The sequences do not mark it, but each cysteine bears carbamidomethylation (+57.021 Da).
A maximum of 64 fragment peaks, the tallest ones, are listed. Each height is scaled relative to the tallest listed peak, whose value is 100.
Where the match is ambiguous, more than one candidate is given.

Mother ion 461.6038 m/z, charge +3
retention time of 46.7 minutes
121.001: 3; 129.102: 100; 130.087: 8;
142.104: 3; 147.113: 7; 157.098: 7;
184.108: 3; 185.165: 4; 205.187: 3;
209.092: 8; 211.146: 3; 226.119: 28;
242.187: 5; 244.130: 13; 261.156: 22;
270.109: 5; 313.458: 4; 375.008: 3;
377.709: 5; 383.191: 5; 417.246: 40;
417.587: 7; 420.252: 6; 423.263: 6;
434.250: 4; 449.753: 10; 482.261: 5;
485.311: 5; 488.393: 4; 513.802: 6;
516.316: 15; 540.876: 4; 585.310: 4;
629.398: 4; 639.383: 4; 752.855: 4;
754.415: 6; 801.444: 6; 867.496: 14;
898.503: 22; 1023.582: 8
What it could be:
1. DKLKPGDLVGVNK (99%)
Molecular formula: C61H107N17O19 | Theoretical neutral mass: 1381.7929 Da | Intensity explained: 85% | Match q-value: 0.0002 | Protein: 26S proteasome regulatory subunit 6A-B (LOC113504711, A0A7E5WRJ3) | Protein positions: 132-144 | Measured neutral mass: 1381.790 Da | Order taken from the database: none
Assigned peaks:
129.10 y1-H2O
130.09 y1-NH3
147.11 y1
157.10 int. VG
226.12 b2-H2O
242.19 int. KL
244.13 b2
261.16 y2
270.11 int. PGD
377.71 b7²⁺
383.19 int. PGDL
417.25 y4
423.26 y12³⁺
434.25 b8²⁺
449.75 y9²⁺
482.26 int. PGDLV
485.31 b4
513.80 y10²⁺
516.32 y5
629.40 y6
639.38 b6
754.42 b7
801.44 y8
867.50 b8
898.50 y9
1023.58 b10

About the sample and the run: The sample comes from Trichoplusia ni. Recorded for this sample: strain: High Five cells; material: purified recombinant human UBR4/KCMF1/CALM1 complex with copurified insect proteins; extract: HisTrap affinity and size-exclusion purification. Cleaved with Asp-N. These are HCD spectra acquired on Orbitrap Exploris 480.